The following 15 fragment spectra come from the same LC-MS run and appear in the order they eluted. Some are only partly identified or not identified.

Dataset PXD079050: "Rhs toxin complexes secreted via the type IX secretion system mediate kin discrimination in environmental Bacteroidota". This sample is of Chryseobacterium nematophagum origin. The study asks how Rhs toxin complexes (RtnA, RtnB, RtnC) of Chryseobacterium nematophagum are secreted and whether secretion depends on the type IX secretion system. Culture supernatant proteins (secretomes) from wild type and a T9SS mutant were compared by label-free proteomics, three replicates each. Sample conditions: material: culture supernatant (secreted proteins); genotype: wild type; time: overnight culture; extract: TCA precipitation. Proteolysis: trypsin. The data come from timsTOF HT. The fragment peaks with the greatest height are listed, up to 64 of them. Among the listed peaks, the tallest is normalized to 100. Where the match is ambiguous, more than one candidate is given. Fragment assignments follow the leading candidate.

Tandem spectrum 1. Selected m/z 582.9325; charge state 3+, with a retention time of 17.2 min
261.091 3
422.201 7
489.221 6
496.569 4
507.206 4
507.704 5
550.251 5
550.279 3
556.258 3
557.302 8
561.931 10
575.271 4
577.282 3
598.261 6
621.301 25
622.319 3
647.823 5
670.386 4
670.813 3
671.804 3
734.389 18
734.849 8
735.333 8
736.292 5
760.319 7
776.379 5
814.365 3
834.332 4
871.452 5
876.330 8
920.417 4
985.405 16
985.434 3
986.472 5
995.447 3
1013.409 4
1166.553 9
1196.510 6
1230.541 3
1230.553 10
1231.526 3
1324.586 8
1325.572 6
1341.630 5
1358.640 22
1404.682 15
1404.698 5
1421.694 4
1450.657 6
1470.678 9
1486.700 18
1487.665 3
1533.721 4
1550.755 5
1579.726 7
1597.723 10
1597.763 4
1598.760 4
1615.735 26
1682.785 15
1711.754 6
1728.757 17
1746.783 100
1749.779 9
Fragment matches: 422.201 -> y3 +M[Oxidation]QK; 621.301 -> y5 +AQ; 734.389 -> y6 +L; 871.452 -> y7 +H; 986.472 -> y8 +D; 1230.541 -> y10 +ED; 1358.640 -> y11 +K; 1486.700 -> y12 +Q; 1615.735 -> y13 +Q[Deamidated]; 261.091 -> b2 +MQ[Deamidated]; 876.330 -> b7; 1013.409 -> b8 +H; 507.206 -> b8++; 1325.572 -> b11 +LAQ; 557.302 -> y5-CH4SO; 670.386 -> y6-CH4SO; 1341.630 -> y11-NH3; 670.813 -> y11-H2O++; 734.849 -> y12-H2O++; 735.333 -> y12-NH3++; 1597.723 -> y13-H2O; 985.405 -> a8; 1746.783 -> precursor; 507.704 -> b8++ isotope
Hits: {"MQ[Deamidated]QKEDDHLAQM[Oxidation]QK": "fairly high, 95%"}
Calculated monoisotopic mass: 1745.7713 Da
Error: +2.5 ppm
Residues whose order the peaks leave open: E5-D6, A10-Q11, M12-K14

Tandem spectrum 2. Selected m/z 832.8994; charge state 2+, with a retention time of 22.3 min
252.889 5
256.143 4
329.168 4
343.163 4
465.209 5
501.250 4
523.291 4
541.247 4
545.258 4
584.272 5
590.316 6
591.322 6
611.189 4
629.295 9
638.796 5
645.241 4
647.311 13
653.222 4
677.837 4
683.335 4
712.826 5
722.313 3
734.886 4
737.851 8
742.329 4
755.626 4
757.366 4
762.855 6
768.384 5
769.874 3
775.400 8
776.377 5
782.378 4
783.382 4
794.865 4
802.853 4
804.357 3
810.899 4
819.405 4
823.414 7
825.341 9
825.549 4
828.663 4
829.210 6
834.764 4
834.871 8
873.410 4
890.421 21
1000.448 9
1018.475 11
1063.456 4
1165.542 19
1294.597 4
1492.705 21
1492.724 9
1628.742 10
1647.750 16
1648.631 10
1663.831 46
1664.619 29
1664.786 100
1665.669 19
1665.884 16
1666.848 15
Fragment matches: 590.316 -> y5; 775.400 -> y7 +GQ; 890.421 -> y8 +N[Deamidated]; 1018.475 -> y9 +Q; 1165.542 -> y10 +F; 1492.705 -> y13 +QAQ; 782.378 -> y14++ +A; 647.311 -> b6; 873.410 -> y8-NH3; 638.796 -> y11-NH3++; 737.851 -> y13-H2O++; 629.295 -> b6-H2O; 757.366 -> b7-H2O; 1664.786 -> precursor; 343.163 -> int. DQV
Hits: {"TAQAQFQN[Deamidated]GQTDQVK": "low, 50%", "TAQAQFQNGQ[Deamidated]TDQVK": "low, 45%"}

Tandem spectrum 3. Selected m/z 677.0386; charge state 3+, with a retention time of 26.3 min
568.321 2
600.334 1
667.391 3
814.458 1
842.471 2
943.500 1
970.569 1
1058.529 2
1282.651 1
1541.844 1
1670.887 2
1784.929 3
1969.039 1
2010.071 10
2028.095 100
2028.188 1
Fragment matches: 600.334 -> y5; 842.471 -> y7 +NK; 970.569 -> y8 +K; 568.321 -> b5; 667.391 -> b6 +V; 814.458 -> b7 +F; 943.500 -> b8 +E; 1058.529 -> b9 +N[Deamidated]; 1541.844 -> b13; 1670.887 -> b14 +E; 1784.929 -> b15 +N; 1282.651 -> b11-H2O; 2028.095 -> precursor
Hits: {"RPTVNVFEN[Deamidated]KNKIENPK selected as M+1": "fairly high, 90%"}
Calculated monoisotopic mass: 2027.0800 Da
Residues whose order the peaks leave open: R1-N5, N11-K12, P16-K17

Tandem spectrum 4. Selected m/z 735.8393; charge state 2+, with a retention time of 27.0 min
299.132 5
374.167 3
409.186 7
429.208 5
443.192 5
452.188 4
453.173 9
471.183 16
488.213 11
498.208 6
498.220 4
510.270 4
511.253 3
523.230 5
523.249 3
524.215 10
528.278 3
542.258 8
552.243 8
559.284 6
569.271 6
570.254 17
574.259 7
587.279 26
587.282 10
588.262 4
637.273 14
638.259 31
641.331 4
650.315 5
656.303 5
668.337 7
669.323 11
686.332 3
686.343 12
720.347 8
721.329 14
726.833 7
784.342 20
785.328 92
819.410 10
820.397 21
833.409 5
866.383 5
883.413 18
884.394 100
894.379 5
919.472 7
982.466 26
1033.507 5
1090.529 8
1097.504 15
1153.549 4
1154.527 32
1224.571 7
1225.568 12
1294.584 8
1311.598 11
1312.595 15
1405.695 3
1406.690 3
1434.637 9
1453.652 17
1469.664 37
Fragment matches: 409.186 -> y3 +SM[Oxidation]R; 524.215 -> y4 +N[Deamidated]; 638.259 -> y5 +N; 785.328 -> y6 +F; 884.394 -> y7 +V; 1097.504 -> y9 +NV; 1154.527 -> y10 +G; 1225.568 -> y11 +A; 1312.595 -> y12 +S; 374.167 -> b5; 488.213 -> b6 +N; 587.279 -> b7 +V; 686.343 -> b8 +V; 833.409 -> b9 +F; 574.259 -> y5-CH4SO; 721.329 -> y6-CH4SO; 820.397 -> y7-CH4SO; 866.383 -> y7-H2O; 1033.507 -> y9-CH4SO; 1090.529 -> y10-CH4SO; 1294.584 -> y12-H2O; 299.132 -> b4-H2O; 471.183 -> b6-NH3; 569.271 -> b7-H2O; 570.254 -> b7-NH3; 668.337 -> b8-H2O; 669.323 -> b8-NH3; 559.284 -> a7; 726.833 -> precursor-H2O++
Hits: {"ASSAGNVVFNN[Deamidated]SM[Oxidation]R": "low, 60%", "ASSAGNVVFN[Deamidated]NSM[Oxidation]R": "low, 40%"}

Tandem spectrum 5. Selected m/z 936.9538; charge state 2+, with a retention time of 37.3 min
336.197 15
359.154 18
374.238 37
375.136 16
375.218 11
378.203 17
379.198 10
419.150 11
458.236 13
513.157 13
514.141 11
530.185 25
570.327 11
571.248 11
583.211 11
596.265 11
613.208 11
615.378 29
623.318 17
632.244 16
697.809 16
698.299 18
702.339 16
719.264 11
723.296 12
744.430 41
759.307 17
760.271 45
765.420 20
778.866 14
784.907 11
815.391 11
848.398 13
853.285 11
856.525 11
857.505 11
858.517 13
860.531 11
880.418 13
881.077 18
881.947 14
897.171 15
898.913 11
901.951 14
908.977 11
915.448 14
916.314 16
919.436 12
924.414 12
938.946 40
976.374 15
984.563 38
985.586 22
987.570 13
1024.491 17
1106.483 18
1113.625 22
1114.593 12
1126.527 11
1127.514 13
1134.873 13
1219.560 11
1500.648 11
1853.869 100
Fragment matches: 374.238 -> y3 +NIK; 615.378 -> y5 +QL; 744.430 -> y6 +Q[Deamidated]; 857.505 -> y7 +L; 1113.625 -> y10 +QGA; 530.185 -> b5; 760.271 -> b7 +TE; 513.157 -> b5-NH3; 359.154 -> int. QTE
Hits: {"NDN[Deamidated]GQTEQGALQ[Deamidated]QLNIK": "low, 55%", "NDNGQ[Deamidated]TEQGALQ[Deamidated]QLNIK": "very low, 20%", "something else": "very low, 25%"}

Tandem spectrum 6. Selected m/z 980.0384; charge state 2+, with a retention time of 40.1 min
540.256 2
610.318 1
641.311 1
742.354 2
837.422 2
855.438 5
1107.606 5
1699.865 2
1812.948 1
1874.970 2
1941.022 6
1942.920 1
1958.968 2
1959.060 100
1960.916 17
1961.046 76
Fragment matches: none made
Hits: no peptide assigned

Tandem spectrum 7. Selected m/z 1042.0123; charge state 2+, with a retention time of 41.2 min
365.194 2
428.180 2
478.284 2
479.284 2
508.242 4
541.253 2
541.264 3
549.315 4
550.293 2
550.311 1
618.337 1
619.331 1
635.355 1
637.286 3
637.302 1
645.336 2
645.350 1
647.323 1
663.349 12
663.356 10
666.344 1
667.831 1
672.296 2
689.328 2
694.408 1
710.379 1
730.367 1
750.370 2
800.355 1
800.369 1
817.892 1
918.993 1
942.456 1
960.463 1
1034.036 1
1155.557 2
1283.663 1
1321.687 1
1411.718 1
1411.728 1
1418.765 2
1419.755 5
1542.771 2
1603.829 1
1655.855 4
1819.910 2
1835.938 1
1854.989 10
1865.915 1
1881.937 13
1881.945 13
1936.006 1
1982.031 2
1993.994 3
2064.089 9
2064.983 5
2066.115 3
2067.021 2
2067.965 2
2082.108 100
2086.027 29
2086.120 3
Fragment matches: 508.242 -> y4; 637.286 -> y5 +E; 750.370 -> y6 +L; 1155.557 -> y9 +YEL; 1283.663 -> y10 +K; 1411.718 -> y11 +Q; 1542.771 -> y12 +M; 1655.855 -> y13 +L; 1881.937 -> y15 +PE; 428.180 -> b4; 541.264 -> b5 +L; 672.296 -> b6 +M; 800.355 -> b7 +Q
Hits: {"SNPELMQKYELLEMQ[Deamidated]TK": "medium, 80%", "something else": "very low, 20%"}

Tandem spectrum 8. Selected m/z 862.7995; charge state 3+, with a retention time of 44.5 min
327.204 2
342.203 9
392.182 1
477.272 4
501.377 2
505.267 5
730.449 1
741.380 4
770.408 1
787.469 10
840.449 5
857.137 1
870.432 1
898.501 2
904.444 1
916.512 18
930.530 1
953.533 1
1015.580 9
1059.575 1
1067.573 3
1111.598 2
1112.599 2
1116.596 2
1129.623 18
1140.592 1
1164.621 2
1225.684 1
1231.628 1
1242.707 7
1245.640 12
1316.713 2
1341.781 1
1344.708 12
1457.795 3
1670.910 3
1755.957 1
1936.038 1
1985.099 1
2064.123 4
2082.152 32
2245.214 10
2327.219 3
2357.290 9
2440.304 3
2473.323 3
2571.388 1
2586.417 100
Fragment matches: 501.377 -> y4; 730.449 -> y6 +ND; 787.469 -> y7 +G; 916.512 -> y8 +E; 1015.580 -> y9 +V; 1129.623 -> y10 +N; 1242.707 -> y11 +I; 1341.781 -> y12 +V; 1755.957 -> y16; 1985.099 -> y18 +TK; 2082.152 -> y19 +P; 2245.214 -> y20 +Y; 2473.323 -> y22 +DI; 342.203 -> b3 +LDI; 505.267 -> b4 +Y; 930.530 -> b8; 1059.575 -> b9 +E; 1116.596 -> b10 +G; 1245.640 -> b11 +Q[Deamidated]; 1344.708 -> b12 +V; 1457.795 -> b13 +I; 1670.910 -> b15 +NV; 2327.219 -> b21; 2440.304 -> b22 +L; 898.501 -> y8-H2O; 1112.599 -> y10-NH3; 1225.684 -> y11-NH3; 2064.123 -> y19-H2O; 477.272 -> a4; 1316.713 -> a12; 857.137 -> precursor-NH3+++; 2586.417 -> precursor; 327.204 -> int. PTK; 392.182 -> int. DIY
Hits: {"LDIYPTKVEGQ[Deamidated]VINVEGNDKILK": "high, 99%"}
Calculated monoisotopic mass: 2585.3952 Da
Error: -7.2 ppm
Residues whose order the peaks leave open: D2-I3, T6-K7, N18-D19, K20-I21

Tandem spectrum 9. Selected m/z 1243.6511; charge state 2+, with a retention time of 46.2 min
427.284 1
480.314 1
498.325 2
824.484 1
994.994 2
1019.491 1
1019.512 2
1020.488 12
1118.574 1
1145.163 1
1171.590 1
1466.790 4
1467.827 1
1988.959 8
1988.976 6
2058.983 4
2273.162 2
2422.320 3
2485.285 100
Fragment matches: 1020.488 -> y8; 1988.959 -> y18; 994.994 -> y18++; 427.284 -> b4; 498.325 -> b5 +A; 824.484 -> b8 +PQT; 1466.790 -> b15; 480.314 -> b5-H2O
Hits: {"TLIVAPQTAGC[Carbamidomethyl]VGVVPM[Oxidation]QC[Carbamidomethyl]LQ[Deamidated]VK": "very low, 25%", "TLIVAPQTAGC[Carbamidomethyl]VGVVPM[Oxidation]Q[Deamidated]C[Carbamidomethyl]LQVK": "very low, 25%", "TLIVAPQTAGC[Carbamidomethyl]VGVVPM[Oxidation]QC[Carbamidomethyl]LQVK selected as M+1": "very low, 5%", "something else": "low, 45%"}

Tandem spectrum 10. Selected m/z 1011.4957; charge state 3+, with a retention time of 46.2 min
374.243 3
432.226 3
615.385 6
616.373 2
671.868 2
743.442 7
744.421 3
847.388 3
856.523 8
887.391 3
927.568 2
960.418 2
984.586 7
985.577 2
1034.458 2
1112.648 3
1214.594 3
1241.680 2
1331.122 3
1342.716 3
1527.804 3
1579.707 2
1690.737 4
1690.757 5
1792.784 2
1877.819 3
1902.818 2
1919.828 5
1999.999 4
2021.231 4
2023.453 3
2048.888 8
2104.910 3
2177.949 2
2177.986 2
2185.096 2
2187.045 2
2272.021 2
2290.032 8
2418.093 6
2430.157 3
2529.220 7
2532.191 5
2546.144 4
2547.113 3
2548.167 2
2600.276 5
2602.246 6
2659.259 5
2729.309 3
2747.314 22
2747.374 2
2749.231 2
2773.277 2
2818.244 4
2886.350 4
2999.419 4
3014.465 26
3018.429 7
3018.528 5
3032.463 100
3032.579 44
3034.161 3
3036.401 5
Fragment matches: 374.243 -> y3 +NIK; 615.385 -> y5 +QL; 743.442 -> y6 +Q; 856.523 -> y7 +L; 927.568 -> y8 +A; 984.586 -> y9 +G; 1112.648 -> y10 +Q; 1241.680 -> y11 +E; 1342.716 -> y12 +T; 671.868 -> y12++; 1527.804 -> y14 +GQ; 2185.096 -> y19; 1214.594 -> y21++ +NE; 2529.220 -> y22 +T; 2600.276 -> y23 +A; 2747.314 -> y24 +F; 1034.458 -> b9; 1690.737 -> b15; 2048.888 -> b18 +TEQ; 2290.032 -> b21 +GAL; 2418.093 -> b22 +Q; 2546.144 -> b23 +Q; 2659.259 -> b24 +L; 2773.277 -> b25 +N; 2886.350 -> b26 +I; 2729.309 -> y24-H2O; 887.391 -> b16-H2O++; 1902.818 -> b17-H2O; 2272.021 -> b21-H2O; 3032.463 -> precursor
Hits: {"N[Deamidated]GIFATNEWKNDNGQTEQGALQQLNIK": "medium, 80%", "NGIFATNEWKNDNGQTEQGALQQLNIK selected as M+1": "very low, 10%"}

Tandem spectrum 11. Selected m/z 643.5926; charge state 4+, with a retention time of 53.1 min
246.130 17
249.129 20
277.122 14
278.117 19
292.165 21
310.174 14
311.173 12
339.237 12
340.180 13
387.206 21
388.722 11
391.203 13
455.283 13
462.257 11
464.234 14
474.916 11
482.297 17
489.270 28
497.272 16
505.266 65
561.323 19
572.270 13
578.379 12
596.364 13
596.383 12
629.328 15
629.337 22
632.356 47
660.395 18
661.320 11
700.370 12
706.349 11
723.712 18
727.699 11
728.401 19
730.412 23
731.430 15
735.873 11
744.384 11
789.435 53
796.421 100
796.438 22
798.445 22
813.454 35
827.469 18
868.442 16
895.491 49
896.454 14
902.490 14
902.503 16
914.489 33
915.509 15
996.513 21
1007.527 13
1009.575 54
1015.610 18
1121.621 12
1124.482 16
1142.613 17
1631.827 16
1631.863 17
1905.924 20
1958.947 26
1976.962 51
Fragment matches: 310.174 -> y2 +YK; 700.370 -> y5 +FKD; 813.454 -> y6 +L; 914.489 -> y7 +T; 1142.613 -> y9 +DL; 1905.924 -> y16; 1976.962 -> y17 +A; 482.297 -> b5; 292.165 -> y2-H2O; 796.421 -> y6-NH3; 1009.575 -> y8-H2O; 1958.947 -> y17-H2O
Hits: {"LVTAPLAN[Deamidated]GTFNTQDLTLFKDYK": "low, 40%", "LVTAPLANGTFNTQ[Deamidated]DLTLFKDYK": "very low, 25%", "LVTAPLANGTFN[Deamidated]TQDLTLFKDYK": "very low, 15%", "LVTAPLANGTFNTQDLTLFKDYK selected as M+1": "very low, 5%", "something else": "very low, 15%"}

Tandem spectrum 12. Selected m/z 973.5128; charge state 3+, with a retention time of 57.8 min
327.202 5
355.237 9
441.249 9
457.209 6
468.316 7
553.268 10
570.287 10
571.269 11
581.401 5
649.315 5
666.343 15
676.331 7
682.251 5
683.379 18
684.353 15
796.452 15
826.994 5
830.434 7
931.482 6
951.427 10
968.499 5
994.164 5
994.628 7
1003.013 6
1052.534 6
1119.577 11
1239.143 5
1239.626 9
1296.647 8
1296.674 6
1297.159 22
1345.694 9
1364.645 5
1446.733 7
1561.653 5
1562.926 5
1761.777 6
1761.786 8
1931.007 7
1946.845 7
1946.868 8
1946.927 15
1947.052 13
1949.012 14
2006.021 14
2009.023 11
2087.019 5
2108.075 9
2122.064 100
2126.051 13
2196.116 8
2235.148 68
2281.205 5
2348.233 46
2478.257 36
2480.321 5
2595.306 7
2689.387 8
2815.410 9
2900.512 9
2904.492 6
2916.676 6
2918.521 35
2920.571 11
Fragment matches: 1446.733 -> y13; 2122.064 -> y19; 2235.148 -> y20 +I; 2348.233 -> y21 +L; 1239.143 -> y22++ +E; 1345.694 -> y24++ +VN; 327.202 -> b3 +LNV; 441.249 -> b4 +N; 570.287 -> b5 +E; 683.379 -> b6 +L; 796.452 -> b7 +I; 1052.534 -> y19-H2O++; 553.268 -> b5-NH3; 666.343 -> b6-NH3
Hits: {"LNVNELINGN[Deamidated]YLISLDLDNGQKVTEK selected as M+1": "fairly high, 85%", "something else": "very low, 15%"}
Calculated monoisotopic mass: 2916.5080 Da
Residues whose order the peaks leave open: L1-N2, N8-I13, S14-K26

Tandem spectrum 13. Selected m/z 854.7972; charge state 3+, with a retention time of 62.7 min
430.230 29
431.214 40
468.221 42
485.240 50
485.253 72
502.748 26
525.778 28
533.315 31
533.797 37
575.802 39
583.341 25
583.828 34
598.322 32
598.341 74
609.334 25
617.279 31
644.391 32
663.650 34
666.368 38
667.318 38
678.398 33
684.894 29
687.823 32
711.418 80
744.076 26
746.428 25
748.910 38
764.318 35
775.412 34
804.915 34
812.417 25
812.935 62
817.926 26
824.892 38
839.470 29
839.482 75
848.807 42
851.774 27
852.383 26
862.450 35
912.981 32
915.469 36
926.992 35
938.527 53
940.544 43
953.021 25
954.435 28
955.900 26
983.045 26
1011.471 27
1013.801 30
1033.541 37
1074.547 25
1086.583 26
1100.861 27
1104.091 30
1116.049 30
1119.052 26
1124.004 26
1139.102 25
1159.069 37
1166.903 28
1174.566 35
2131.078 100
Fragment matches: 485.253 -> y3 +YFR; 598.341 -> y4 +L; 711.418 -> y5 +I; 839.482 -> y6 +Q; 938.527 -> y7 +V; 583.828 -> b11++; 812.935 -> b15++; 862.450 -> b16++ +V; 983.045 -> b18++ +QI; 468.221 -> y3-NH3; 525.778 -> y8-NH3++; 848.807 -> precursor-H2O+++; 431.214 -> int. ELTS
Hits: {"KALNAPIDELTSLQ[Deamidated]EVQILYFR": "low, 40%", "KALN[Deamidated]APIDELTSLQEVQILYFR": "very low, 30%", "something else": "very low, 30%"}

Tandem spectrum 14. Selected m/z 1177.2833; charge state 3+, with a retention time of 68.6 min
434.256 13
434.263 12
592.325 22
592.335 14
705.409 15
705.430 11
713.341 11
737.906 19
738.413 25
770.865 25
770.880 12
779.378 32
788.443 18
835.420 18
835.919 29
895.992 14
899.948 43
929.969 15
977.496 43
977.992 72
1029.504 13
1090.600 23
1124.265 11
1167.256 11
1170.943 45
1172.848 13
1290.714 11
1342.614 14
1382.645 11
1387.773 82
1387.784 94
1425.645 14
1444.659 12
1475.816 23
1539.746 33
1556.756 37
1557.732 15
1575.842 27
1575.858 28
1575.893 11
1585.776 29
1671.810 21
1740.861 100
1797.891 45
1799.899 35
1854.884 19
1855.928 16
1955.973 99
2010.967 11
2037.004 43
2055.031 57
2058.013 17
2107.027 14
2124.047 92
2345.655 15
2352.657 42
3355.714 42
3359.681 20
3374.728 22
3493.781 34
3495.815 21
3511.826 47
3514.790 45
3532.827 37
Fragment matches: 434.263 -> y4; 592.335 -> y6 +SA; 705.409 -> y7 +L; 1090.600 -> y11; 1290.714 -> y13 +TV; 1387.784 -> y14 +P; 737.906 -> y15++ +S; 1575.858 -> y16 +T; 788.443 -> y16++; 1444.659 -> b13; 1557.732 -> b14 +L; 1855.928 -> b17 +LAN; 3355.714 -> y32-H2O; 1539.746 -> b14-H2O; 738.413 -> y15++ isotope
Hits: {"GVPPC[Carbamidomethyl]NNSQ[Deamidated]LQFTLLANVTSPTVNSAILSATSVK": "very low, 25%", "GVPPC[Carbamidomethyl]NNSQLQ[Deamidated]FTLLANVTSPTVNSAILSATSVK": "very low, 15%", "GVPPC[Carbamidomethyl]N[Deamidated]NSQLQFTLLANVTSPTVNSAILSATSVK": "very low, 15%", "GVPPC[Carbamidomethyl]NN[Deamidated]SQLQFTLLANVTSPTVNSAILSATSVK": "very low, 10%", "something else": "very low, 35%"}

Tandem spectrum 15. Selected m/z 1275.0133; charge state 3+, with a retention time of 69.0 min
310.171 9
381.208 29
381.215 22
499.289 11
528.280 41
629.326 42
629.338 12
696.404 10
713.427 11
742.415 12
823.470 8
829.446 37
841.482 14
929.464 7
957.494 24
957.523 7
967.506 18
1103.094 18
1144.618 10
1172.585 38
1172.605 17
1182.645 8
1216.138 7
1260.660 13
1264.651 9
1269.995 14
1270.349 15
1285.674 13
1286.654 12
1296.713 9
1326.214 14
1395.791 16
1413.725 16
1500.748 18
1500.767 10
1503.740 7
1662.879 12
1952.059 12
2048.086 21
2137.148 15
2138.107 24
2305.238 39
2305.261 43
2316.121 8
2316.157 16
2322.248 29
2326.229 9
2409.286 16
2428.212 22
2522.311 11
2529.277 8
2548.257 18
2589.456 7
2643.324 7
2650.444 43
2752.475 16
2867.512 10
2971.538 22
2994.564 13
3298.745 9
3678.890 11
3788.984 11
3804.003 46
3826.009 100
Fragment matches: 310.171 -> y2 +YK; 381.215 -> y3 +A; 528.280 -> y4 +F; 629.326 -> y5 +T; 742.415 -> y6 +L; 829.446 -> y7 +S; 957.494 -> y8 +Q; 1172.585 -> y10 +TN; 1285.674 -> y11 +I; 1413.725 -> y12 +Q; 1500.767 -> y13 +S; 2428.212 -> y22; 1662.879 -> y30++; 499.289 -> b5; 713.427 -> b7 +TL; 841.482 -> b8 +Q; 1296.713 -> b12; 1395.791 -> b13 +V; 2137.148 -> b20; 2752.475 -> b26; 2994.564 -> b28 +NQ; 696.404 -> b7-NH3; 823.470 -> b8-H2O; 2048.086 -> b19-H2O; 2305.238 -> b22-H2O
Hits: {"TIGNITLQQ[Deamidated]NVIVLNDQSIASVSQITNQSLTFAYK": "very low, 30%", "TIGNITLQQN[Deamidated]VIVLNDQSIASVSQITNQSLTFAYK": "very low, 25%", "TIGNITLQQNVIVLNDQ[Deamidated]SIASVSQITNQSLTFAYK": "very low, 5%", "TIGNITLQQNVIVLN[Deamidated]DQSIASVSQITNQSLTFAYK": "very low, 5%", "something else": "very low, 35%"}